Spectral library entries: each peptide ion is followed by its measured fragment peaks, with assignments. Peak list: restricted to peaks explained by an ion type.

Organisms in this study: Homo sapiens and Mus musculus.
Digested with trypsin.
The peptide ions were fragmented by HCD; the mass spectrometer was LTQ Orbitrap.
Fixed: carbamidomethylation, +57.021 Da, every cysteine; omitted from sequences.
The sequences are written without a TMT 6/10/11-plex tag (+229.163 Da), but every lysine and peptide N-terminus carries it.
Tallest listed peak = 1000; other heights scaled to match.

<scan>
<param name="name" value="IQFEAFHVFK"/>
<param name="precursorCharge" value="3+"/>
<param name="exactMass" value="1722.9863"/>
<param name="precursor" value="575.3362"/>
<mass_to_charge>110.071 120.081 209.139 230.170 237.134 257.139 277.118 285.134 315.260 343.255 356.171 376.276 380.240 384.203 471.314 523.345 551.798 590.387 618.382 622.413 719.430 747.424 759.472 790.466 818.461 906.540 937.534 965.529 977.574</mass_to_charge>
<int>878 415 149 559 96 40 30 65 57 141 23 764 80 22 250 1000 65 58 201 592 96 619 122 95 866 29 215 553 19</int>
<label>"immonium H" "immonium F" "int(HV-CO)" "whole tag" "int(HV)" "int(FH-CO)" "int(FE)" "int(FH)" "a1" "b1" "int(AFH)" "y1" "y4²⁺" "int(FHV)" "b2" "y2" "b7²⁺" "a3" "b3" "y3" "a4" "b4" "y4" "a5" "b5" "y5" "a6" "b6" "y6"</label>
</scan>
P(correct): 0.99

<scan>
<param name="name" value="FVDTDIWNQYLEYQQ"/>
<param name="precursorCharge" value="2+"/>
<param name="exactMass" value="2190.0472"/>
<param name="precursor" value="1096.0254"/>
<mass_to_charge>136.075 147.076 159.091 215.139 230.170 243.108 243.133 249.159 257.124 258.108 264.134 275.135 277.154 292.128 300.170 301.129 349.243 377.238 406.171 406.195 421.170 429.187 448.311 476.306 591.332 692.379 789.394 807.406 892.495 902.476 920.490 1078.573 1106.568 1220.609 1221.612 1348.668 1349.671</mass_to_charge>
<int>336 80 238 38 322 64 49 68 200 161 33 26 35 148 19 59 62 148 30 25 26 36 28 106 250 58 48 1000 64 27 446 30 90 87 103 34 48</int>
<label>"immonium Y" "y1" "immonium W" "int(LE-CO)" "whole tag" "int(NQ)" "int(LE)" "int(YL-CO)" "y2-H2O" "y2-NH3" "int(QY-CO)" "y2" "int(YL)" "int(QY)" "int(IW)" "int(WN)" "a1" "b1" "int(NQY)" "int(YLE)" "y3-NH3" "int(WNQ)" "a2" "b2" "b3" "b4" "b5-H2O" "b5" "a6" "b6-H2O" "b6" "a7" "b7" "b8" "b8 iso1" "b9" "b9 iso1"</label>
</scan>
P(correct): 0.99

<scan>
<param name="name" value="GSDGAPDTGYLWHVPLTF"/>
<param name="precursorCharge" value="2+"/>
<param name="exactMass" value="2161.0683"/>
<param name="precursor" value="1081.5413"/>
<mass_to_charge>110.071 120.081 136.076 159.091 166.086 169.097 169.133 183.149 185.091 197.128 209.139 211.144 213.087 215.138 226.118 230.170 237.134 249.123 267.133 296.124 296.150 312.191 314.134 324.145 374.223 423.213 437.228 459.260 477.270 489.251 534.219 546.272 589.314 617.309 647.302 829.388 930.436 969.446 987.456 1122.523 1132.506 1150.519 1235.605 1263.602 1264.604 1421.686 1422.690 1449.683</mass_to_charge>
<int>1000 113 444 654 36 68 72 250 36 99 167 214 54 69 97 649 90 37 136 100 67 116 37 158 64 50 58 36 57 521 54 168 309 837 49 386 110 78 739 274 46 644 130 486 576 98 128 85</int>
<label>"immonium H" "immonium F" "immonium Y" "immonium W" "y1" "int(AP)" "int(VP-CO)" "int(PL-CO)" "int(PD-CO)" "int(VP)" "int(HV-CO)" "int(PL)" "int(PD)" "int(LT)" "int(GAP)" "whole tag" "int(HV)" "y2-H2O" "y2" "int(PDT-H2O)" "int(WH-CO)" "int(PLT)" "int(PDT)" "int(WH)" "b2" "int(WHV)" "int(LWH)" "y4-H2O" "y4" "b3" "int(PDTGY)" "b4" "a5" "b5" "int(PDTGYL)" "b7" "b8" "b9-H2O" "b9" "a10" "b10-H2O" "b10" "a11" "b11" "b11 iso1" "a12" "a12 iso1" "b12"</label>
</scan>
P(correct): 0.99

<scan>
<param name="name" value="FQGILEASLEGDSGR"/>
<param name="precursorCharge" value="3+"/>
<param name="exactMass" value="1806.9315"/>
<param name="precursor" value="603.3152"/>
<mass_to_charge>120.081 158.092 159.076 173.092 173.128 175.119 183.076 183.113 201.087 201.123 215.113 215.138 230.170 232.140 243.133 302.145 319.172 349.242 377.238 434.199 474.193 491.220 505.297 534.324 562.318 620.262 647.407 675.402 733.346 760.491 788.486 802.367 820.378 889.534 891.414 917.529 988.564 1002.447 1020.456 1057.587 1075.596 1133.540</mass_to_charge>
<int>173 93 38 35 117 155 67 40 32 92 45 73 539 47 181 51 579 36 116 65 37 456 151 37 855 445 322 1000 175 33 475 36 283 42 222 285 65 52 109 188 44 35</int>
<label>"immonium F" "y1-NH3" "int(AS)" "int(EA-CO)" "int(SL-CO)" "y1" "int(EA-H2O)" "int(SL-H2O)" "int(EA)" "int(SL)" "y2-NH3" "int(LE-CO)" "whole tag" "y2" "int(LE)" "y3-NH3" "y3" "a1" "b1" "y4" "y5-NH3" "y5" "b2" "a3" "b3" "y6" "a4" "b4" "y7" "a5" "b5" "y8-H2O" "y8" "a6" "y9" "b6" "b7" "y10-H2O" "y10" "b8-H2O" "b8" "y11"</label>
</scan>
P(correct): 0.99